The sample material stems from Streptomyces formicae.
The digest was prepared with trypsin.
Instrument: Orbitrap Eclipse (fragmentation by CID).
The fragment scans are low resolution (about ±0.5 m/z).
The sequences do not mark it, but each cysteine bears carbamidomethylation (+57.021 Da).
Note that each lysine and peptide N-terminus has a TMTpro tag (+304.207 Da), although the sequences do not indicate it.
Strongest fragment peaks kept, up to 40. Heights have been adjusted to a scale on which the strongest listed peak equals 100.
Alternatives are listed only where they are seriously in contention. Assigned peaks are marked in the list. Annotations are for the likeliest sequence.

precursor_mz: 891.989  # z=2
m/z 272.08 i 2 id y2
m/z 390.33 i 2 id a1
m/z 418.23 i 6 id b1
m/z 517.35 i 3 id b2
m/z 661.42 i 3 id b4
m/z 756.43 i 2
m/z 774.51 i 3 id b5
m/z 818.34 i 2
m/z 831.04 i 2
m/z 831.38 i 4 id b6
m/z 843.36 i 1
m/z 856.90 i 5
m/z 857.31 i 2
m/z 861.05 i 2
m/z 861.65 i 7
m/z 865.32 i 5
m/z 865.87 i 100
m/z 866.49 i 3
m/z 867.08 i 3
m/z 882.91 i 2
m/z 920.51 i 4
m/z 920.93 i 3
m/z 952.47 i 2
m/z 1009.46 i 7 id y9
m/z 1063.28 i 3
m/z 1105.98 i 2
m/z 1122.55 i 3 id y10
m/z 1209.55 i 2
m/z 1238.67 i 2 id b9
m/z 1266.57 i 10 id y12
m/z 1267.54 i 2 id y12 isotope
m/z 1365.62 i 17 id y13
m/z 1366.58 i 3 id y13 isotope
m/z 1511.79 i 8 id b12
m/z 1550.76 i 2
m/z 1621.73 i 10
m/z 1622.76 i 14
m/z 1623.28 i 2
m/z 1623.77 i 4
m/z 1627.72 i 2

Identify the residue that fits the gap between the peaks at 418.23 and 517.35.
The gap comes to 99.12. The residue that fits is valine (V), residue mass 99.07.

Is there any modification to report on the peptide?
None.

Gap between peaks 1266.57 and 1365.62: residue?
Measured gap 99.05 versus residue mass 99.07: a match to valine (V).

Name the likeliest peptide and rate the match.
IVGSIGPYFSGEPR (confidence 99%)